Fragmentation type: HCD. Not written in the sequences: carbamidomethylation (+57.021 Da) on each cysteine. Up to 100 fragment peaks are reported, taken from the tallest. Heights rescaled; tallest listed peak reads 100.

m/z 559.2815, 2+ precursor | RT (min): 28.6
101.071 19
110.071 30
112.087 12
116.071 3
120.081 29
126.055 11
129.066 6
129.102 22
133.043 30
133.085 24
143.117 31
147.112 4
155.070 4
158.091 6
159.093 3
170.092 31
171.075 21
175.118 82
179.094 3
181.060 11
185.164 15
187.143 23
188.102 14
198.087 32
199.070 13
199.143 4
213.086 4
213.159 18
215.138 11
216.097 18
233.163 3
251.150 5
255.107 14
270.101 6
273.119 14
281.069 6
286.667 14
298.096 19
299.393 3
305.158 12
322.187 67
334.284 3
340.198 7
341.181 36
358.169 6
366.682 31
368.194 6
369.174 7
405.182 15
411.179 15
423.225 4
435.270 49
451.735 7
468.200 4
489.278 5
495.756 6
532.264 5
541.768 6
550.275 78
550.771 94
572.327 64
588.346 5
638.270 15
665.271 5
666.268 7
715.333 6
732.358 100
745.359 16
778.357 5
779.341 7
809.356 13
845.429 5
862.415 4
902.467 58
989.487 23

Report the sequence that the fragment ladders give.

The neutral mass calculated from the precursor m/z 559.2815 and charge 2+ is 1116.548 Da.

y fragments, read from the C-terminus, starting with one water and one proton (19.018):
y1 175.118: +156.100 = R
y2 322.187: +147.069 = F
y3 435.270: +113.083 = L/I
y4 572.327: +137.057 = H
y5 732.358: +160.031 = C(+57.02)
y7 902.467: +170.109 = possibly A + V, or G + L/I
y8 989.487: +87.020 = S
MH+ minus the last y ion: 128.07 = Q

The b ladder begins at 1.007 (a proton) and is read from the N-terminus:
b2 216.097: +215.090 = possibly N + T, or Q + S
b3 273.119: +57.022 = G

From b 273.119, y 732.358 and the neutral mass: 113.09 = L/I

Match = QSGICHLFR, mass (calc.) = 1116.550 Da. Caveat: nothing in these steps tells L from I.

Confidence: confident, 99%
Peak identities:
101.071: a1
110.071: imm H
112.087: imm R-NH3
120.081: imm F
133.043: imm C(cam)
158.091: y1-NH3
175.118: y1
188.102: a2
198.087: b2-H2O
199.070: b2-NH3
216.097: b2
251.150: HL internal
255.107: b3-H2O
270.101: CH-CO internal
273.119: b3
286.667: y4^2
298.096: CH internal
305.158: y2-NH3
322.187: y2
358.169: y5-NH3^2
366.682: y5^2
368.194: b4-H2O
369.174: b4-NH3
411.179: ICH internal
423.225: y6^2
435.270: y3
451.735: y7^2
468.200: GICH internal
550.275: p-H2O^2
550.771: p-NH3^2
572.327: y4
666.268: b6-NH3
715.333: y5-NH3
732.358: y5
778.357: b7-H2O
779.341: b7-NH3
902.467: y7
989.487: y8